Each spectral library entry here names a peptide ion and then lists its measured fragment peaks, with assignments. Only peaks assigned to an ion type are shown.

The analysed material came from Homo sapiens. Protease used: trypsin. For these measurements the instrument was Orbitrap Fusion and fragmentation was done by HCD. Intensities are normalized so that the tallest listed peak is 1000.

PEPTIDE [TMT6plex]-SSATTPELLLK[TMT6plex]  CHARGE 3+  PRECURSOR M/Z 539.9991
199.108: 110 <int(TP)>
199.180: 67 <int(LL-CO)>
227.103: 335 <int(PE)>
227.175: 29 <int(LL)>
230.170: 150 <tag ion>
340.186: 120 <int(PEL)>
376.275: 866 <y1>
404.233: 33 <b2>
453.271: 28 <int(PELL)>
471.314: 42 <y6(2+)>
475.271: 81 <b3>
489.360: 1000 <y2>
558.308: 99 <b4-H2O>
576.318: 235 <b4>
602.444: 466 <y3>
649.372: 78 <a5>
659.357: 203 <b5-H2O>
677.367: 679 <b5>
715.528: 202 <y4>
844.570: 63 <y5>
875.468: 73 <a7>
903.462: 792 <b7>
941.622: 68 <y6>
988.557: 26 <a8>
1016.545: 204 <b8>
1129.632: 31 <b9>
Confidence: 99%

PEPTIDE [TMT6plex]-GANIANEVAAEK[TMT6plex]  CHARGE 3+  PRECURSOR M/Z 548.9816
102.055: 95 <imm(E)>
186.087: 73 <int(AN)>
216.098: 37 <int(NE-CO)>
226.082: 92 <int(NE-H2O)>
230.170: 476 <tag ion>
244.093: 187 <int(NE)>
376.275: 493 <y1>
472.271: 364 <b3>
487.307: 57 <y2-H2O>
505.318: 434 <y2>
557.360: 111 <a4>
576.355: 634 <y3>
585.356: 618 <b4>
629.386: 37 <y4-H2O>
647.393: 1000 <y4>
656.393: 607 <b5>
746.461: 160 <y5>
770.436: 326 <b6>
871.484: 66 <a7>
899.480: 516 <b7>
989.549: 37 <y7>
Confidence: 99%